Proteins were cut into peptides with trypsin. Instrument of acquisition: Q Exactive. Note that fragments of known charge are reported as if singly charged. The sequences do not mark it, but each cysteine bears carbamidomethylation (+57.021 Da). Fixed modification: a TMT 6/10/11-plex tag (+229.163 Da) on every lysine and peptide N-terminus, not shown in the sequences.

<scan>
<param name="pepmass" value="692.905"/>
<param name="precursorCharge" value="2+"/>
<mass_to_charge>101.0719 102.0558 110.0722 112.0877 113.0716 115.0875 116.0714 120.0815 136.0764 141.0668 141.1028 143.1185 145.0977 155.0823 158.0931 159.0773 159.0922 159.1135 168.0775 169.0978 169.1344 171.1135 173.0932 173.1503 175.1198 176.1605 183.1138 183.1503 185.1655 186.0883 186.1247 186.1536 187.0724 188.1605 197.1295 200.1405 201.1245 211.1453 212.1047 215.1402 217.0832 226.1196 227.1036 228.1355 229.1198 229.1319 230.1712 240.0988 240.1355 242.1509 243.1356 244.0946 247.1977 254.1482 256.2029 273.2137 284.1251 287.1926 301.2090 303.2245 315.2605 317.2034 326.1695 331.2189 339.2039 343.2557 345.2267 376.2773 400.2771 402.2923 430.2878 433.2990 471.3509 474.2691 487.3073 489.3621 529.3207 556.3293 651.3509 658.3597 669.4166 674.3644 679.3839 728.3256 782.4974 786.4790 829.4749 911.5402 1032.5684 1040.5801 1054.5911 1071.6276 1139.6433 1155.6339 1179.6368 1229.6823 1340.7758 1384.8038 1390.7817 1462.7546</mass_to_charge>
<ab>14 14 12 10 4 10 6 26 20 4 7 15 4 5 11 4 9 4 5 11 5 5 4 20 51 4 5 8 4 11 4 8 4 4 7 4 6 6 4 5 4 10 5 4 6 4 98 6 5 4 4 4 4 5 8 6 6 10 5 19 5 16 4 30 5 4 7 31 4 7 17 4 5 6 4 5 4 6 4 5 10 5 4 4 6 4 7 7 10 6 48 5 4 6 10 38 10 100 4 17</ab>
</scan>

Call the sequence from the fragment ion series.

Precursor m/z = 692.905, charge = 2+, neutral mass = 1383.795 Da.

For the y series, read from the C-terminus and start from water plus a proton (19.018):
y1 175.1198: +156.1020 = R
y3 345.2267: +170.1069 = possibly A + V, or G + L/I
y4 474.2691: +129.0424 = E
y ion 829.4749: +355.2058 = an unassigned stretch
y ion 1054.5911: +225.1162 = possibly P + Q
Remaining mass between the last y ion and MH+: 330.21 = T with the terminal +229.16

b ions, from the N-terminus, starting at a proton (1.007):
b1 331.2189: +330.2116 = T with the terminal +229.16
b3 556.3293: +225.1104 = possibly P + Q
b4 669.4166: +113.0873 = L/I
b5 782.4974: +113.0808 = L/I
b6 911.5402: +129.0428 = E
b7 1040.5801: +129.0399 = E
b8 1139.6433: +99.0632 = V
Remaining mass between the last b ion and MH+ - H2O: 227.15 = possibly A + R

Joining the ladders at b 1139.6433 and y 175.1198: 71.05 = A

That gives T[gap 225.1104]LLEEVAR; these steps do not settle the rest. L stands for leucine or isoleucine, which have the same mass.

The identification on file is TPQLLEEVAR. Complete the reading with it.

Gap 225.1104 -> PQ (225.111)
The whole peptide comes to 1383.792 Da, against 1383.795 measured.

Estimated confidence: 99%
Fragment ions: 101.0719: Q immonium; 102.0558: E immonium; 112.0877: R-NH3 immonium; 158.0931: y1-NH3; 175.1198: y1; 229.1319: y2-NH3; 230.1712: whole tag; 303.2245: a1; 331.2189: b1; 339.2039: int PQL; 345.2267: y3; 400.2771: a2; 474.2691: y4; 556.3293: b3; 669.4166: b4; 782.4974: b5; 829.4749: y7; 911.5402: b6; 1040.5801: b7; 1054.5911: y9; 1139.6433: b8; 1384.8038: precursor